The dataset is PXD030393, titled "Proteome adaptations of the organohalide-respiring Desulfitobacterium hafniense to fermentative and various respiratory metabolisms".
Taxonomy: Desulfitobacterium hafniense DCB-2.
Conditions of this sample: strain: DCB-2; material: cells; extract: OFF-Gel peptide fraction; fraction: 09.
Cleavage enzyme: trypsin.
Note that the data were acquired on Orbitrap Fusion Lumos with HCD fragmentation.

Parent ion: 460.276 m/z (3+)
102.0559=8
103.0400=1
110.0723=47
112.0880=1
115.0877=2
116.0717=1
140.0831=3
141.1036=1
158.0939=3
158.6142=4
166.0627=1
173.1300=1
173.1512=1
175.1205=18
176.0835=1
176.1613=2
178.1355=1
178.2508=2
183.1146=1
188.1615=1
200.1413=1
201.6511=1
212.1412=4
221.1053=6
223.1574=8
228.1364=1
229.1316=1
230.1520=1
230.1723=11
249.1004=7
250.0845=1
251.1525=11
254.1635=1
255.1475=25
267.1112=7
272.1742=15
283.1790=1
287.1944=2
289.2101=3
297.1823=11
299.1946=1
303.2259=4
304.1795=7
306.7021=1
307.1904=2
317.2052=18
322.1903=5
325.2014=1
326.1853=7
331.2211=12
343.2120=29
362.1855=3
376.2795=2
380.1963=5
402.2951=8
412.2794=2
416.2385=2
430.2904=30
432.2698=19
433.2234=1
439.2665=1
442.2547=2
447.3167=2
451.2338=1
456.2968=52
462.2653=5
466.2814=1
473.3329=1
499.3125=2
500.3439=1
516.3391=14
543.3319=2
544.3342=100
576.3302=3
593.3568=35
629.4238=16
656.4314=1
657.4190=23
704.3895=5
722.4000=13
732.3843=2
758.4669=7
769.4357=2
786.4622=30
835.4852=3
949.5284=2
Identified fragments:
175.12 → y1
272.17 → y2
343.21 → y3
456.30 → y4
593.36 → y5
297.18 → y5++
722.40 → y6
835.49 → y7
949.53 → y8
317.21 → b1
430.29 → b2
544.33 → b3
657.42 → b4
786.46 → b5
462.27 → b6++
158.09 → y1-NH3
254.16 → y2-H2O
255.15 → y2-NH3
325.20 → y3-H2O
326.19 → y3-NH3
439.27 → y4-NH3
576.33 → y5-NH3
704.39 → y6-H2O
412.28 → b2-H2O
769.44 → b5-NH3
289.21 → a1
402.30 → a2
516.34 → a3
629.42 → a4
758.47 → a5
200.14 → internal LN-CO
223.16 → internal HL-CO
228.14 → internal LN
249.10 → internal EH-H2O
251.15 → internal HL
267.11 → internal EH
322.19 → internal HLA
362.19 → internal IEH-H2O
380.20 → internal IEH
451.23 → internal EHLA
102.06 → immonium E
110.07 → immonium H
112.09 → immonium R-NH3
230.17 → whole tag
Plausible peptides: {"[TMT6plex]-SLNIEHLAPR": 0.99}
Formula: C58[13C]4H104N17[15N]O17
Theoretical neutral mass: 1377.7931 Da
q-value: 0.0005
Source protein: ABC transporter related (Dhaf_0027, B8FXZ1)
Species: Desulfitobacterium hafniense
Residues the ladder does not order: none